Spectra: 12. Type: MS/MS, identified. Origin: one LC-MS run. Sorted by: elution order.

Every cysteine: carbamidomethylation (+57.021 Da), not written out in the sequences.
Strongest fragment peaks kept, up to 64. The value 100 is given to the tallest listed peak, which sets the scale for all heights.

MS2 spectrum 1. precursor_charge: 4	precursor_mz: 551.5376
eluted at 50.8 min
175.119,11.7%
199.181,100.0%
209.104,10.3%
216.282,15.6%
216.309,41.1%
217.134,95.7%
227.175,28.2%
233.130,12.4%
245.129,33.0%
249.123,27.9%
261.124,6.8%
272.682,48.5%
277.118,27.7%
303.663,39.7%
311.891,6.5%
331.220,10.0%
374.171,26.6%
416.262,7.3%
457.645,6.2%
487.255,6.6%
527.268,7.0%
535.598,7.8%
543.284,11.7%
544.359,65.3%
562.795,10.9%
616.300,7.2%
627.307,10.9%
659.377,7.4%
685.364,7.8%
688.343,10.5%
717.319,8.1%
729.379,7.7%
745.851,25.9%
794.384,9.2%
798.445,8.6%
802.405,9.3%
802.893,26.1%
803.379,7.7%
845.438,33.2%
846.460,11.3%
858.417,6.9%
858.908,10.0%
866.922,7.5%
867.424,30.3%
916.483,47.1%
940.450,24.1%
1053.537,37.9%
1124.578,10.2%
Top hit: LLPFELDNHAHAGEDIRQK 0.99
Ions assigned: 544.36 is y4, 272.68 is y4(2+), 659.38 is y5 +D, 845.44 is y7 +GE, 916.48 is y8 +A, 1053.54 is y9 +H, 527.27 is y9(2+), 1124.58 is y10 +A, 562.80 is y10(2+), 688.34 is y12(2+) +NH, 745.85 is y13(2+) +D, 802.41 is y14(2+) +L, 866.92 is y15(2+) +E, 940.45 is y16(2+) +F, 627.31 is y16(3+), 227.18 is b2 +LL, 858.42 is y15-NH3(2+), 199.18 is a2, 209.10 is internal-HA, 217.13 is internal-PF-CO, 245.13 is internal-PF, 249.12 is internal-FE-CO, 277.12 is internal-FE, 374.17 is internal-PFE, 487.26 is internal-LPFE

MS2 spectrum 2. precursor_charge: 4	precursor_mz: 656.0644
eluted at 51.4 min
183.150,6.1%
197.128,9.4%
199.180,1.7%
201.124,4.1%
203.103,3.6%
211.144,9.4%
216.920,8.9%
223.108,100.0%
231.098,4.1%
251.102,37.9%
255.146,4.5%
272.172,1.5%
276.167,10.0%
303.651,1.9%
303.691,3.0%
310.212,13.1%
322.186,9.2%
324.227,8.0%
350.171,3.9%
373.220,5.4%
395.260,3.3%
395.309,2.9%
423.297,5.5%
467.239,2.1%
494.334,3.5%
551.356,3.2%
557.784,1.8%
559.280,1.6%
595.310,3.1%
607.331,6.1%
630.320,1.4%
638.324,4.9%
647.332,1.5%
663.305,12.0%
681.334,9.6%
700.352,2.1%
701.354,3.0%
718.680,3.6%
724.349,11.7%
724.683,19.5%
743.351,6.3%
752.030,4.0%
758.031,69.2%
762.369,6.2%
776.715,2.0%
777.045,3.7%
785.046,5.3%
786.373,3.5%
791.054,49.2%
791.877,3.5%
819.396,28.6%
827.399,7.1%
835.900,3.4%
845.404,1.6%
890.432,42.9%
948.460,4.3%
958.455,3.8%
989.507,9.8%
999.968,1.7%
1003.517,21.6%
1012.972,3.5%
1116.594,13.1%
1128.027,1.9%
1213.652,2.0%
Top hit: SYVTEEELAAERERQEAAGETPR 0.99
Ions assigned: 272.17 is y2 +PR, 373.22 is y3 +T, 559.28 is y5 +GE, 630.32 is y6 +A, 701.35 is y7 +A, 958.46 is y9 +QE, 557.78 is y10(2+) +R, 700.35 is y12(2+) +RE, 467.24 is y12(3+), 835.90 is y15(2+) +AAE, 595.31 is y16(3+) +L, 638.32 is y17(3+) +E, 681.33 is y18(3+) +E, 724.35 is y19(3+) +E, 758.03 is y20(3+) +T, 791.05 is y21(3+) +V, 845.40 is y22(3+) +Y, 251.10 is b2 +SY, 350.17 is b3 +V, 255.15 is y2-NH3, 791.88 is y14-NH3(2+), 827.40 is y15-NH3(2+), 948.46 is y17-NH3(2+), 1012.97 is y18-NH3(2+), 1128.03 is y20-NH3(2+), 223.11 is a2, 201.12 is internal-VT, 203.10 is internal-TE-CO, 231.10 is internal-TE, 724.68 is y19(3+) M+1
Looks chimeric with: VPLIAGVGTNDTR (2+), giving 197.13 is b2, 276.17 is y2, 310.21 is b3, 423.30 is b4, 494.33 is b5, 551.36 is b6, 663.31 is y6, 762.37 is y7, 819.40 is y8, 890.43 is y9, 1003.52 is y10, 1116.59 is y11, 1213.65 is y12

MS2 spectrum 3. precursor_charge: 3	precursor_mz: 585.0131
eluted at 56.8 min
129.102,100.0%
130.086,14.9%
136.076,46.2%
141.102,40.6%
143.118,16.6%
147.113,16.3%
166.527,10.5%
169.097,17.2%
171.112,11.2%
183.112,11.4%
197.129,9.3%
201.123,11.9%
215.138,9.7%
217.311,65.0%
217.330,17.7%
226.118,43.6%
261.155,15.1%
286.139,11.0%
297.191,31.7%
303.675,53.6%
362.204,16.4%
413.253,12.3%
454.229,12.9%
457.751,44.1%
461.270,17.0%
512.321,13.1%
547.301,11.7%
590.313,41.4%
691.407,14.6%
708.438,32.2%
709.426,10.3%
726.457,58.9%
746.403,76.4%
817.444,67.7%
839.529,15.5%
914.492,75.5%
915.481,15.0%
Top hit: IGNKVITLPAGVEVTNK 0.99
Ions assigned: 147.11 is y1 +K, 261.16 is y2 +N, 362.20 is y3 +T, 461.27 is y4 +V, 590.31 is y5 +E, 746.40 is y7 +GV, 817.44 is y8 +A, 914.49 is y9 +P, 457.75 is y9(2+), 171.11 is b2 +IG, 413.25 is b4 +NK, 512.32 is b5 +V, 726.46 is b7 +IT, 839.53 is b8 +L, 129.10 is y1-H2O, 130.09 is y1-NH3, 708.44 is b7-H2O, 709.43 is b7-NH3, 143.12 is a2, 141.10 is internal-PA-CO, 169.10 is internal-PA, 183.11 is internal-VT-H2O, 197.13 is internal-IT-H2O, 201.12 is internal-VT, 215.14 is internal-IT, 226.12 is internal-PAG, 286.14 is internal-GVE, 454.23 is internal-PAGVE

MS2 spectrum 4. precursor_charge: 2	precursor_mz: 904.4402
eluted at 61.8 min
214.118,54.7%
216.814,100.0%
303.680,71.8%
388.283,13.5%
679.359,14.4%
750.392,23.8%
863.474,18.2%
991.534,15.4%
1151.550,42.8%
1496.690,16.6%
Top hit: VNVNTECQIAFANATR 0.90
Ions assigned: 679.36 is y6, 750.39 is y7 +A, 863.47 is y8 +I, 991.53 is y9 +Q, 1151.55 is y10 +C, 214.12 is b2 +VN

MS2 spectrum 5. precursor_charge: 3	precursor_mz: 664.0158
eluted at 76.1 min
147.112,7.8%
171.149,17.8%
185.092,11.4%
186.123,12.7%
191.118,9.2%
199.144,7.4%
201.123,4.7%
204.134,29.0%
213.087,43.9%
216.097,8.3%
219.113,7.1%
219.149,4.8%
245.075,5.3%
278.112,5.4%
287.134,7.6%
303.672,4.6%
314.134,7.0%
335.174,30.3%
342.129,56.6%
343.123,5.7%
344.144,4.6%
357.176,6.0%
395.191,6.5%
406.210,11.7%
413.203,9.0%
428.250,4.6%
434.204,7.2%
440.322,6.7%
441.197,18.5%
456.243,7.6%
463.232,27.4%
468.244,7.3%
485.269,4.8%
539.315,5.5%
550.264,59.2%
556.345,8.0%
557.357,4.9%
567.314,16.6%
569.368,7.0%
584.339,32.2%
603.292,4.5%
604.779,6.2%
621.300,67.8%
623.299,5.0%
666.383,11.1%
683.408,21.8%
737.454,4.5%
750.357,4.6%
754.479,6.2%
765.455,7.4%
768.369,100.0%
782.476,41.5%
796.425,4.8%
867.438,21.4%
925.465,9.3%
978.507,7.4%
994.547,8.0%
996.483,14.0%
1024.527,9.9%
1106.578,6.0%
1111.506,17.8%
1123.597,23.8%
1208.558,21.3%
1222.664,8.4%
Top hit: VVKLENVPDEVFASGAMGK 0.99
Ions assigned: 147.11 is y1 +K, 204.13 is y2 +G, 335.17 is y3 +M, 406.21 is y4 +A, 463.23 is y5 +G, 550.26 is y6 +S, 621.30 is y7 +A, 768.37 is y8 +F, 867.44 is y9 +V, 996.48 is y10 +E, 1111.51 is y11 +D, 1208.56 is y12 +P, 604.78 is y12(2+), 199.14 is b2 +VV, 440.32 is b4 +KL, 569.37 is b5 +E, 683.41 is b6 +N, 782.48 is b7 +V, 994.55 is b9 +PD, 1123.60 is b10 +E, 1222.66 is b11 +V, 186.12 is y2-H2O, 603.29 is y7-H2O, 750.36 is y8-H2O, 666.38 is b6-NH3, 765.46 is b7-NH3, 1106.58 is b10-NH3, 171.15 is a2, 754.48 is a7, 185.09 is internal-PD-CO, 191.12 is internal-FA-CO, 213.09 is internal-PD, 216.10 is internal-ASG, 219.11 is internal-FA, 245.08 is internal-DE, 287.13 is internal-ASGA, 342.13 is internal-PDE, 344.14 is internal-DEV, 357.18 is internal-LEN, 441.20 is internal-VPDE, 456.24 is internal-LENV, 485.27 is internal-KLEN

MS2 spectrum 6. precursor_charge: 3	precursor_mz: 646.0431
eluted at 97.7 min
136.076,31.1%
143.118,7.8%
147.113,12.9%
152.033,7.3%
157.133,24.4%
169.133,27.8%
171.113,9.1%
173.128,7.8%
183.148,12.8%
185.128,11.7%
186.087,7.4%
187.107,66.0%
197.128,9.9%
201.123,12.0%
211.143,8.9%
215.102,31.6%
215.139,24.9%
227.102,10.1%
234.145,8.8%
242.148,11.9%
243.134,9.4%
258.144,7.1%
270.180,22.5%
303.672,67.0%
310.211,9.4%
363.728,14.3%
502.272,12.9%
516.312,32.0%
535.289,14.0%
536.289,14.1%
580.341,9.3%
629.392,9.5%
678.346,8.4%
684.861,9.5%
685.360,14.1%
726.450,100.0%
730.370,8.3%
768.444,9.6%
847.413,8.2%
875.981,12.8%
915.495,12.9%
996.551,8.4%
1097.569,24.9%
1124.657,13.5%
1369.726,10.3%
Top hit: DVIENKLGLDIPIAGLQK 0.90
Ions assigned: 147.11 is y1 +K, 516.31 is y5, 629.39 is y6 +I, 726.45 is y7 +P, 363.73 is y7(2+), 1124.66 is y11, 215.10 is b2 +DV, 1097.57 is b10, 258.14 is y2-NH3, 187.11 is a2, 242.15 is internal-IAG, 580.34 is internal-PIAGLQ

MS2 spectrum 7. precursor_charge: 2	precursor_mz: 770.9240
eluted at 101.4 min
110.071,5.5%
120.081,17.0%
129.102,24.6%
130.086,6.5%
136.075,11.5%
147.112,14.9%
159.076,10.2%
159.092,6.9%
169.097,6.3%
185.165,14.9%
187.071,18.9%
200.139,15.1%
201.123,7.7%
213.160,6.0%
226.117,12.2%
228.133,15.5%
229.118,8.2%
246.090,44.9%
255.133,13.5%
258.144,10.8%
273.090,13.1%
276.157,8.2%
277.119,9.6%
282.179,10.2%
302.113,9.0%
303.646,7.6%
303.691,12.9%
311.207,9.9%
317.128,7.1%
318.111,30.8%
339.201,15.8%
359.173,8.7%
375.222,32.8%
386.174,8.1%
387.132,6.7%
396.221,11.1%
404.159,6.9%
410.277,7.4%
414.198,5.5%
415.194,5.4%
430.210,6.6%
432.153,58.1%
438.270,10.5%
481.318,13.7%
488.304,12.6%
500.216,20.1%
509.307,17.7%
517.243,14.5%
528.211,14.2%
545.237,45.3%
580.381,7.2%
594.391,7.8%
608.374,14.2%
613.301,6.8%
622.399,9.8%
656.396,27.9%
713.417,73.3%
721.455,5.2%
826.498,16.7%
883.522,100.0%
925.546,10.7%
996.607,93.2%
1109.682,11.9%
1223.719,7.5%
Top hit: DAMNIIGLGPAIVEK 0.99
Ions assigned: 147.11 is y1 +K, 276.16 is y2 +E, 375.22 is y3 +V, 488.30 is y4 +I, 656.40 is y6 +PA, 713.42 is y7 +G, 826.50 is y8 +L, 883.52 is y9 +G, 996.61 is y10 +I, 1109.68 is y11 +I, 187.07 is b2 +DA, 318.11 is b3 +M, 432.15 is b4 +N, 545.24 is b5 +I, 129.10 is y1-H2O, 130.09 is y1-NH3, 258.14 is y2-H2O, 528.21 is b5-NH3, 159.08 is a2, 404.16 is a4, 517.24 is a5, 169.10 is internal-PA, 185.17 is internal-IV-CO, 200.14 is internal-NI-CO, 201.12 is internal-VE-CO, 213.16 is internal-IV, 226.12 is internal-GPA, 228.13 is internal-NI, 229.12 is internal-VE, 246.09 is internal-MN, 282.18 is internal-PAI, 317.13 is internal-AMN, 339.20 is internal-LGPA, 359.17 is internal-MNI, 430.21 is internal-AMNI

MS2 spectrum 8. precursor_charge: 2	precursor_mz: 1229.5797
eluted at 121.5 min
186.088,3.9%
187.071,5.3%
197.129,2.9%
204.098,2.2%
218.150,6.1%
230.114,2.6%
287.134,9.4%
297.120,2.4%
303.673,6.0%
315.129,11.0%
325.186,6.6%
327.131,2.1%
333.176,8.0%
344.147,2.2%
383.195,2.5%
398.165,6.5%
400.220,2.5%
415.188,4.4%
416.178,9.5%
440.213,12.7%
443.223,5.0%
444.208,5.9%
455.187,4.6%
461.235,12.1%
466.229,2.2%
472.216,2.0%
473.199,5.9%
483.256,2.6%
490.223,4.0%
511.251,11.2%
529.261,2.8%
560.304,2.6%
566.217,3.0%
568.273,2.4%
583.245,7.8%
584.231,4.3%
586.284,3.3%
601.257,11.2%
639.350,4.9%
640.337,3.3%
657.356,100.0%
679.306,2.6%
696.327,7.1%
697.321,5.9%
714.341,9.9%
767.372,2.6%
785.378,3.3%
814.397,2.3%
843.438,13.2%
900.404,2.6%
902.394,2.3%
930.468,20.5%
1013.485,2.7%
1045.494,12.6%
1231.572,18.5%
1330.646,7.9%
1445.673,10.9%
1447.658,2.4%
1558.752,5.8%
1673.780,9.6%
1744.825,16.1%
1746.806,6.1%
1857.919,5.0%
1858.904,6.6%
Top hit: DAQTGQIADLDVWDSWPVQDAK 0.99
Ions assigned: 218.15 is y2 +AK, 333.18 is y3 +D, 461.24 is y4 +Q, 560.30 is y5 +V, 657.36 is y6 +P, 843.44 is y7 +W, 930.47 is y8 +S, 1045.49 is y9 +D, 1231.57 is y10 +W, 1330.65 is y11 +V, 1445.67 is y12 +D, 1558.75 is y13 +L, 1673.78 is y14 +D, 1744.83 is y15 +A, 187.07 is b2 +DA, 315.13 is b3 +Q, 416.18 is b4 +T, 473.20 is b5 +G, 601.26 is b6 +Q, 714.34 is b7 +I, 785.38 is b8 +A, 900.40 is b9 +D, 1013.49 is b10 +L, 443.22 is y4-H2O, 444.21 is y4-NH3, 639.35 is y6-H2O, 297.12 is b3-H2O, 398.17 is b4-H2O, 455.19 is b5-H2O, 583.25 is b6-H2O, 584.23 is b6-NH3, 696.33 is b7-H2O, 697.32 is b7-NH3, 767.37 is b8-H2O, 287.13 is a3, 186.09 is internal-GQ, 197.13 is internal-PV, 230.11 is internal-QT, 325.19 is internal-PVQ, 344.15 is internal-DLD, 400.22 is internal-TGQI, 440.21 is internal-PVQD, 511.25 is internal-PVQDA

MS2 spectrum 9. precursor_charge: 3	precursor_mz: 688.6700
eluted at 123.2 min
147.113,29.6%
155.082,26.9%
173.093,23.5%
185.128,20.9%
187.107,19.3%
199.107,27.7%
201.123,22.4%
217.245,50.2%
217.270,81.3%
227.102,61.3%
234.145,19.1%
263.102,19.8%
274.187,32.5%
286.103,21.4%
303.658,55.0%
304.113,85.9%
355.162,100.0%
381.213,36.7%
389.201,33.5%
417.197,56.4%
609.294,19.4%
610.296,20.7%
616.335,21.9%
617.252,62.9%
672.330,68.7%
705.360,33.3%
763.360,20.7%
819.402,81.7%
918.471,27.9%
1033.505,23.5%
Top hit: TSDILPEQFDVFYQFSK 0.99
Ions assigned: 147.11 is y1 +K, 234.15 is y2 +S, 381.21 is y3 +F, 672.33 is y5 +YQ, 819.40 is y6 +F, 918.47 is y7 +V, 1033.51 is y8 +D, 304.11 is b3 +TSD, 417.20 is b4 +I, 286.10 is b3-H2O, 389.20 is a4, 355.16 is internal-PEQ, 617.25 is internal-PEQFD

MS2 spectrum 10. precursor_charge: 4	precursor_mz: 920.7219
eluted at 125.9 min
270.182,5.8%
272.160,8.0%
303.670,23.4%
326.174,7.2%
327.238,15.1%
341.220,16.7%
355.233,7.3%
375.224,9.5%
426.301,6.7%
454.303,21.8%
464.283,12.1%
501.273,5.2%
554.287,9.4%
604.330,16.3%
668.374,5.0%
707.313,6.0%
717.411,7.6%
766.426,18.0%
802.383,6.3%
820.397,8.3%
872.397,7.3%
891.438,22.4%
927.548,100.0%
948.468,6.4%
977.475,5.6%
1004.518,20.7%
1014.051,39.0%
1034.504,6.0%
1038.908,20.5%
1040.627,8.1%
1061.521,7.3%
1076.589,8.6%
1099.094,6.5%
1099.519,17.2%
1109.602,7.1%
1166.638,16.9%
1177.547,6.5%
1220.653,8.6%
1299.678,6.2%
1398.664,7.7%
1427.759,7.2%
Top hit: ATSFHYIAIGDSLTQGVGDTTDQGGFIPLLSQELK 0.90
Ions assigned: 604.33 is y5, 717.41 is y6 +L, 927.55 is y8 +PL, 464.28 is y8(2+), 1040.63 is y9 +I, 707.31 is b6, 820.40 is b7 +I, 891.44 is b8 +A, 1004.52 is b9 +I, 802.38 is b7-H2O, 355.23 is internal-IAIG

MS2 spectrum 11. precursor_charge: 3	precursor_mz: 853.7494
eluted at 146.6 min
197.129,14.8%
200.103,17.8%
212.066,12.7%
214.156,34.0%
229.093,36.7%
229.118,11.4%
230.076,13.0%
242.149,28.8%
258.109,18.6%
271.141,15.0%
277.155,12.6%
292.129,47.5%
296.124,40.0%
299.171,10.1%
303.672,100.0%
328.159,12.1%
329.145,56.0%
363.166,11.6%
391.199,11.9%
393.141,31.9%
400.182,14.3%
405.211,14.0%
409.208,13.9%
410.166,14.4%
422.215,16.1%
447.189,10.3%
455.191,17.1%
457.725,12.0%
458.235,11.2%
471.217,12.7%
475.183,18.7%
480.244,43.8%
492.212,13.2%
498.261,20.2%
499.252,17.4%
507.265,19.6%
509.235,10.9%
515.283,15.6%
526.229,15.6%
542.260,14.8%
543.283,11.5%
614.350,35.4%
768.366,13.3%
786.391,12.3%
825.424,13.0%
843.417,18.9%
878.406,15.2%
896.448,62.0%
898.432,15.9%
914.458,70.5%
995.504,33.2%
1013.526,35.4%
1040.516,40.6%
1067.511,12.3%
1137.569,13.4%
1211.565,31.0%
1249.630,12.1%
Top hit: QITTAVGDGAVAAQEAYQYIVNNY 0.90
Ions assigned: 296.12 is y2 +NY, 410.17 is y3 +N, 509.24 is y4 +V, 242.15 is b2 +QI, 515.28 is b5 +TTA, 614.35 is b6 +V, 786.39 is b8 +GD, 843.42 is b9 +G, 914.46 is b10 +A, 1013.53 is b11 +V, 393.14 is y3-NH3, 492.21 is y4-NH3, 498.26 is b5-NH3, 896.45 is b10-H2O, 995.50 is b11-H2O, 214.16 is a2, 230.08 is internal-GDG, 271.14 is internal-AAQ, 299.17 is internal-GAVA, 328.16 is internal-VNN, 329.15 is internal-AQE, 363.17 is internal-AYQ, 400.18 is internal-AAQE, 405.21 is internal-QYI, 455.19 is internal-YQY, 526.23 is internal-AYQY

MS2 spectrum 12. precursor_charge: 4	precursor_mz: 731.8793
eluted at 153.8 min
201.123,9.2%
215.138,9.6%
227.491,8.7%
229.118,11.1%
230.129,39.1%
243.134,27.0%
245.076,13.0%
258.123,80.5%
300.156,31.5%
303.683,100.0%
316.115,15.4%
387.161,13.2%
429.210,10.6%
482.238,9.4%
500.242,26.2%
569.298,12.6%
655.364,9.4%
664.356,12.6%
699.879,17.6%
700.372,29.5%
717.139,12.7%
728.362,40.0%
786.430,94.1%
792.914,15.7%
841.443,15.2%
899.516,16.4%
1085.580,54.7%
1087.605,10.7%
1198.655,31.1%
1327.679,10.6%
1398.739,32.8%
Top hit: AWLEVEILADEAWAELGEIPKEDVAK 0.90
Ions assigned: 786.43 is y7, 899.52 is y8 +I, 1085.58 is y10 +GE, 1198.66 is y11 +L, 664.36 is y12(2+) +E, 1398.74 is y13 +A, 699.88 is y13(2+), 792.91 is y14(2+) +W, 258.12 is b2 +AW, 500.24 is b4 +LE, 728.36 is b6 +VE, 841.44 is b7 +I, 201.12 is y2-NH3, 482.24 is b4-H2O, 230.13 is a2, 215.14 is internal-LE-CO, 229.12 is internal-EV, 243.13 is internal-LE, 245.08 is internal-DE, 300.16 is internal-LAD, 316.12 is internal-ADE, 429.21 is internal-WLE

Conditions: Biological source: Streptococcus mutans serotype C. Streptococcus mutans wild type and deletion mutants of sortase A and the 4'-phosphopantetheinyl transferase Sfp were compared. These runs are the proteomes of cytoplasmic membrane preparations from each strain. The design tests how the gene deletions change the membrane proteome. The sample: material: cytoplasmic membrane; medium: Terleckyj defined medium; genotype: wild type. The enzyme used for digestion was trypsin. MS used: Q Exactive HF.